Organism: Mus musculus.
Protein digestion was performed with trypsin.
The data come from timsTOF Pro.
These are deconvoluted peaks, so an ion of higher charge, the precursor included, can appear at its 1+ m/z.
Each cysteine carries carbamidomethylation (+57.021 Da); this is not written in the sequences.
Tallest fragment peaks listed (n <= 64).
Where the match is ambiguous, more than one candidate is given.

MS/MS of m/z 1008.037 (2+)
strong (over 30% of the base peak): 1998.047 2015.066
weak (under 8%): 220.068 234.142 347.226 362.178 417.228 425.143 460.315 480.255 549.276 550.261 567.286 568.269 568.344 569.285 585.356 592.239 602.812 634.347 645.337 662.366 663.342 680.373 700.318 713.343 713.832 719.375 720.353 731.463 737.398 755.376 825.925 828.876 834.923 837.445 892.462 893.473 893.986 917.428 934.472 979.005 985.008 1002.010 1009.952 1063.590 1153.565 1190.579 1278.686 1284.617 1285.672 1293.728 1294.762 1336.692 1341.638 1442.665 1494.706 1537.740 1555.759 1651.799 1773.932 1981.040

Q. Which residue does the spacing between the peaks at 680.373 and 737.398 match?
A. The gap amounts to 57.025; the matching residue is glycine (G) at residue mass 57.021.

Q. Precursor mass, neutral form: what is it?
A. With 1.00728 as the proton mass, (m/z − 1.00728) × 2 = 2014.059 Da.

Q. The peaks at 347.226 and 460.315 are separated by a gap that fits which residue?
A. The step is 113.089; leucine or isoleucine (L/I) has residue mass 113.084 and matches it.

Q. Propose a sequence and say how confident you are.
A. QLTHSLGGGTGSGMGTLLISK, near certain

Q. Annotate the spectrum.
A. precursor 2015.07, b6-17 663.34, b6 680.37, b17-18 1537.74, y19 1773.93, b7-17 720.35, b18^2 834.92, b5 567.29, b7 737.40, y7 731.46, y4 460.32, y2 234.14, b4 480.26, b17 1555.76, b5-17 550.26, b6-18 662.37, b16 1442.67, b18-18^2 825.93, b15 1341.64, b10-18 934.47, b18-17 1651.80, y11 1063.59, b5-18 549.28, y3 347.23, y13-17^2 602.81, b13 1153.57, b13-18^2 568.27, y14 1278.69, b7-18 719.38, b14 1284.62

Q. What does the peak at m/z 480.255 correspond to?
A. The peak at m/z 480.255 is assigned to b4, which represents the first 4 residues (QLTH), charge 1+.

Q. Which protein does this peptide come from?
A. Tubulin beta-3 chain (Tubb3, Q9ERD7), residues 134 to 154; it is shared, with other genes numbering 6.